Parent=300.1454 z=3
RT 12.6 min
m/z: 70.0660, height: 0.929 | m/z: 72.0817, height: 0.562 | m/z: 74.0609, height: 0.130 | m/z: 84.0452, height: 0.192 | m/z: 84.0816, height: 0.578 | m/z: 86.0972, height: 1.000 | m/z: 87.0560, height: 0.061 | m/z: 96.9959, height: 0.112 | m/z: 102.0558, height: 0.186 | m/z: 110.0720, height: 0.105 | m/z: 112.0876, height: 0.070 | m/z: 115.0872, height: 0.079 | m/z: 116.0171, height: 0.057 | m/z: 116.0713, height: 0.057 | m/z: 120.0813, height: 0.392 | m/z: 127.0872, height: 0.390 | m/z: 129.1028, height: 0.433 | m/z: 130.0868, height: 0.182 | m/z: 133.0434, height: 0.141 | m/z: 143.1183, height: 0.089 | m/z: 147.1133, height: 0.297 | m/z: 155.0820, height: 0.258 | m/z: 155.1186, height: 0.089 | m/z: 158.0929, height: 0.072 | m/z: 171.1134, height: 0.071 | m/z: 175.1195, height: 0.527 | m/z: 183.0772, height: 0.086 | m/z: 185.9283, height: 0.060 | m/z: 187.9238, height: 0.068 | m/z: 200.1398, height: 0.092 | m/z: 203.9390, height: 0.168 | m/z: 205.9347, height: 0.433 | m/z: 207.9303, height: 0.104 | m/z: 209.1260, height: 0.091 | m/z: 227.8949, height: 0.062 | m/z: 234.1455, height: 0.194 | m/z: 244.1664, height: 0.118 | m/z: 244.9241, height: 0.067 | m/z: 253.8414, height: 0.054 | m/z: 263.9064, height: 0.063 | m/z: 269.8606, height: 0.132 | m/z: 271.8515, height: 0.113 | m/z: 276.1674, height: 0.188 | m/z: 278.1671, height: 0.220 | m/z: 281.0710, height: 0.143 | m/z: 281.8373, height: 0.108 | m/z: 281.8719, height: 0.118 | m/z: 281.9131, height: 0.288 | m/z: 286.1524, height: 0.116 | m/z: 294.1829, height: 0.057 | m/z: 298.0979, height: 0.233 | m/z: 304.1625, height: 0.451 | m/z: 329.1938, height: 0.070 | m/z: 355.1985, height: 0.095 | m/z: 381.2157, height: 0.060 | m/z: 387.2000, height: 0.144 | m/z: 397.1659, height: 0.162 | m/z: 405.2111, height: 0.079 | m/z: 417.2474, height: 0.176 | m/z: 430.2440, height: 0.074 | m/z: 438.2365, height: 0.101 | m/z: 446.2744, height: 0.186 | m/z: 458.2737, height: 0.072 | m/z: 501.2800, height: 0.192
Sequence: C(+57.02)HVPETR
Match confidence: 95%
Lower-ranked matches: none
Theoretical neutral mass: 897.4127 Da | Precursor error: +1.9 ppm | Explained intensity: 30% | Bond coverage: 5 of 6 | Order not fixed by the main ion series: C1-H2
Labelled peaks:
- 175.12: y1
- 276.17: y2
- 405.21: y3
- 298.10: b2
- 397.17: b3
- 158.09: y1-NH3
- 387.20: y3-H2O
- 133.04: a1
- 70.07: Imm-P
- 72.08: Imm-V
- 74.06: Imm-T
- 84.05: Imm-E-H2O
- 102.06: Imm-E
- 110.07: Imm-H
- 112.09: Imm-R-NH3

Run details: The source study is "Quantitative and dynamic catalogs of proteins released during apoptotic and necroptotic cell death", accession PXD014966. Organism(s): Homo sapiens. Recorded for this sample: time: 7 h; method: label-free. The peptides come from proteins digested with trypsin. Fragmented by HCD.